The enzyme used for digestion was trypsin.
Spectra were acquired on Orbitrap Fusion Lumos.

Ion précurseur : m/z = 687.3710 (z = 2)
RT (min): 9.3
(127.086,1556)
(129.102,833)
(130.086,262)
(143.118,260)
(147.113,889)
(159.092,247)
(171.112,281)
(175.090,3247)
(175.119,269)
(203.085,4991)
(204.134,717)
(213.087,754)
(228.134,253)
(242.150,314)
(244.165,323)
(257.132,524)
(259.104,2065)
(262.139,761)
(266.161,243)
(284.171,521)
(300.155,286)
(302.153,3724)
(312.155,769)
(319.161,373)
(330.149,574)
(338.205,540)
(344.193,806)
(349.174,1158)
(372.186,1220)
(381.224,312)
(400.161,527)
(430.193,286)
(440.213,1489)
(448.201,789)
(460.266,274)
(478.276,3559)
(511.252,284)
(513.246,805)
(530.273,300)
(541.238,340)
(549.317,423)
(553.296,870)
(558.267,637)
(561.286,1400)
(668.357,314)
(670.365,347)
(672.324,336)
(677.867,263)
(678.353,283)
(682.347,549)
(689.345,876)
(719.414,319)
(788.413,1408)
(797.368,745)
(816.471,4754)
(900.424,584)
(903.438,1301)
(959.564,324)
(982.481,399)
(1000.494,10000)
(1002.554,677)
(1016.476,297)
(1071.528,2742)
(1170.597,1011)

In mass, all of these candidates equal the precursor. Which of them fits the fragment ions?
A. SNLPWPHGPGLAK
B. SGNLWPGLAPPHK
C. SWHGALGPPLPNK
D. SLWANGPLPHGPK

Candidate B: SGNLWPGLAPPHK.

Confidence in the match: 0.99
Marked peaks: 147.113 [y1] | 284.171 [y2] | 381.224 [y3] | 478.276 [y4] | 549.317 [y5] | 719.414 [y7] | 816.471 [y8] | 1002.554 [y9] | 259.104 [b3] | 372.186 [b4] | 558.267 [b5] | 129.102 [y1-H2O] | 130.086 [y1-NH3] | 266.161 [y2-H2O] | 460.266 [y4-H2O] | 541.238 [b5-NH3] | 344.193 [a4] | 530.273 [a5] | 242.150 [internal-GLA] | 159.092 [imm. W]